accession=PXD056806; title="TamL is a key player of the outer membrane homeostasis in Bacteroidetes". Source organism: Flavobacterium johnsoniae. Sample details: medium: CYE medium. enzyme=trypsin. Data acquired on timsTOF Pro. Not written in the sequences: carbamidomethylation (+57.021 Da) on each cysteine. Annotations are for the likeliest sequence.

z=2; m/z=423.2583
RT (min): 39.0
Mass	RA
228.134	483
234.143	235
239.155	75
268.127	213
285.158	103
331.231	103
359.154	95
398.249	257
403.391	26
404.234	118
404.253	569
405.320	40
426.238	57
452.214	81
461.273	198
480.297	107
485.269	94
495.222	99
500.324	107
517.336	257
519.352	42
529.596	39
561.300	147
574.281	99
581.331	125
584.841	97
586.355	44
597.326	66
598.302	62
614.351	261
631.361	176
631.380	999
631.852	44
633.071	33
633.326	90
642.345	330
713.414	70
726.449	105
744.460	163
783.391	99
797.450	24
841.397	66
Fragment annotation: 631.380 -> y6 | 404.253 -> y4 | 614.351 -> y6-17 | 517.336 -> y5 | 234.143 -> y2 | 744.460 -> y7 | 726.449 -> y7-18 | 285.158 -> internal NIG
Proposed peptides:
1. TLNIGISK [near certain]
Modified residues: none | Formula: C37H68N10O12 | Monoisotopic mass: 844.5018 Da | Matched intensity: 41% | Backbone bonds with an ion: 5 of 7 | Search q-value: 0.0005 | Protein match: Outer membrane protein beta-barrel domain-containing protein (Fjoh_0417, A5FMW9) | Location: 165-172 | Organism: Flavobacterium johnsoniae | Order not fixed by the main ion series: G5-I6, S7-K8